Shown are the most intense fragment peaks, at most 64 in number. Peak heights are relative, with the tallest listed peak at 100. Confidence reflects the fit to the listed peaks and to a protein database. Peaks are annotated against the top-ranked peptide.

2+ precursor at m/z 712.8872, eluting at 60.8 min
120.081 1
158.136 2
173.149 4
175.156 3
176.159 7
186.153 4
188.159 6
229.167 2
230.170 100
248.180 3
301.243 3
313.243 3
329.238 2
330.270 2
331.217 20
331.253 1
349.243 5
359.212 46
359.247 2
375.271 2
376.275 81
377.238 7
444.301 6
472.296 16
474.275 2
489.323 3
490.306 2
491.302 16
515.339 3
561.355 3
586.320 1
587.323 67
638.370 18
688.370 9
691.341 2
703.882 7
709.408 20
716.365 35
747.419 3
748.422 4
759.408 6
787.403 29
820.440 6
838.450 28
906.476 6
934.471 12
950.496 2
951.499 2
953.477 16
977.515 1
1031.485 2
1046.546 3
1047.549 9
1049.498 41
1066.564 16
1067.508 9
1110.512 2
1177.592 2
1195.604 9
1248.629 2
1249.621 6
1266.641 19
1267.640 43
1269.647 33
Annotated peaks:
mz,ion
376.275,y1
491.302,y2
638.370,y3
709.408,y4
838.450,y5
953.477,y6
1066.564,y7
359.212,b1
472.296,b2
587.323,b3
716.365,b4
787.403,b5
934.471,b6
1049.498,b7
359.247,y1-NH3
474.275,y2-NH3
820.440,y5-H2O
1031.485,b7-H2O
331.217,a1
444.301,a2
688.370,a4
759.408,a5
906.476,a6
703.882,p-H2O^2
120.081,imm. F
230.170,cleaved tag
Call: [TMT6plex]-ELDEAFDK[TMT6plex]
Certainty: 0.99
Close rivals: none in contention
Mods: a TMT 6/10/11-plex tag on the N-terminus and a TMT 6/10/11-plex tag on K8
Chemical formula: C58[13C]8H103N11[15N]2O21
Calculated mass: 1423.7601 Da
Error: -0.1 ppm
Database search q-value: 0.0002
Protein: Myosin heavy chain, non-muscle (zip, Q99323)
Position in protein: 1575-1582
Precursor neutral mass: 1423.760 Da
Order not fixed by the main ion series: none

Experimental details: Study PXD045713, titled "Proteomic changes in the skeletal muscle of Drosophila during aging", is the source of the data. The sample under study is from Drosophila melanogaster. Sample conditions: run type: fraction series; strain: w1118; material: thorax (skeletal muscle), male; mixed conditions: age 1 week and 8 weeks; fraction: 1. enzyme=trypsin. Run on Orbitrap Fusion, fragmented with HCD.